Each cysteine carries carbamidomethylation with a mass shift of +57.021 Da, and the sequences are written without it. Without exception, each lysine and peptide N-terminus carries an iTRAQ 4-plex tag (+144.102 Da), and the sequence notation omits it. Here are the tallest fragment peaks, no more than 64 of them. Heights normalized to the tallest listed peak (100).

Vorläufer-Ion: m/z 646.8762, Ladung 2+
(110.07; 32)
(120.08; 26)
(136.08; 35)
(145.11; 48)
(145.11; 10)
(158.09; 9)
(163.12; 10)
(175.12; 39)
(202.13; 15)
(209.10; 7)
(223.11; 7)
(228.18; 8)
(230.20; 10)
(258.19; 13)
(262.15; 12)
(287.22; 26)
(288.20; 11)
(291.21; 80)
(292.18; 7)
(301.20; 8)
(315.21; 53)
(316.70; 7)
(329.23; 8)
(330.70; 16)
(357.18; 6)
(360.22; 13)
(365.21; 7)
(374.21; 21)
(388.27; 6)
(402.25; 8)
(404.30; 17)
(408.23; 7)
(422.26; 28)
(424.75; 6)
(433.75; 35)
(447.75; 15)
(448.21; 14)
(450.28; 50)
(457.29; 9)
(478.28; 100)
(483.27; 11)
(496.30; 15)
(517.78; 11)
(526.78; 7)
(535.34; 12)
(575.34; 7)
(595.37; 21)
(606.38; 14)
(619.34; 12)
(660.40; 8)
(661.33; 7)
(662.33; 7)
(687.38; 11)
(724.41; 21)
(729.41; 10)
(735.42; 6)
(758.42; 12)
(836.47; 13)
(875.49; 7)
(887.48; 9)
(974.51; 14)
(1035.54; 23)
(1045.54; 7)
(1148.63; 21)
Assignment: LAQTEALMK, probability 99%
Mods: only the fixed ones; Monoisotopic mass: 1291.7413 Da; Precursor error: -2.7 ppm; Explained intensity: 23%; Cleavages seen: 8 of 8; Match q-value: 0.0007; Peptide ends: one end was not made by the enzyme; Order taken from the database: none
Fragment ions: 291.21 (y1), 422.26 (y2), 535.34 (y3), 606.38 (y4), 735.42 (y5), 836.47 (y6), 258.19 (b1), 329.23 (b2), 457.29 (b3), 687.38 (b5), 758.42 (b6), 230.20 (a1), 145.11 (whole tag)

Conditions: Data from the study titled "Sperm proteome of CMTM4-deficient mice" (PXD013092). The sample was obtained from Mus musculus. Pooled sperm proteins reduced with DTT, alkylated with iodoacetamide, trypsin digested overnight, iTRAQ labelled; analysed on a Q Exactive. The sample: material: sperm; itraq mix: Cmtm4 knockout and wild type. The proteins underwent trypsin digestion. Acquisition was done on Q Exactive.